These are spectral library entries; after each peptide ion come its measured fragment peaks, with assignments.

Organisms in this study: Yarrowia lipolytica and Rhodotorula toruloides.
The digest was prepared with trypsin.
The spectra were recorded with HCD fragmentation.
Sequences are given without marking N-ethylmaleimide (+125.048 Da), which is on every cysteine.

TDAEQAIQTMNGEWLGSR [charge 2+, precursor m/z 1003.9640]
142.173 3
148.214 5
148.226 8
154.737 3
175.118 9 y1
178.313 4
200.102 6 QA internal
201.086 12 AE internal
217.081 17 b2
240.097 5 EQ-H2O internal
258.107 4 EQ internal
262.150 6 y2
270.107 5 b3-H2O
288.118 14 b3
311.134 4 AEQ-H2O internal
313.186 5 QAI internal
316.114 4 DAE internal
319.171 28 y3
329.144 11 AEQ internal
399.150 11 b4-H2O
400.178 8 AEQA internal
416.178 3
417.162 14 b4
418.159 5
432.256 14 y4
470.187 7
488.201 6
509.198 4
515.210 5
527.207 8 b5-H2O
528.199 3
545.220 9 b5
598.246 14 b6-H2O
599.236 10
616.256 33 b6
618.333 20 y5
711.327 6 b7-H2O
729.341 11 b7
747.377 4 y6
787.386 4
804.398 16 y7
857.395 4 b8
901.407 4 y8-NH3
918.440 24 y8
958.450 3 b9
1049.479 21 y9
1050.482 26 y9 iso1
1132.522 3 y10-H2O
1150.526 39 y10
1151.531 58
1244.563 4
1260.580 8 y11-H2O
1261.568 26 y11-NH3
1278.586 56 y11
1279.588 100
1374.660 6
1391.670 23 y12
1392.671 63
1445.699 5
1446.670 5
1462.702 15 y13
1463.709 41
1574.740 5
1591.770 11
Reliability: 99%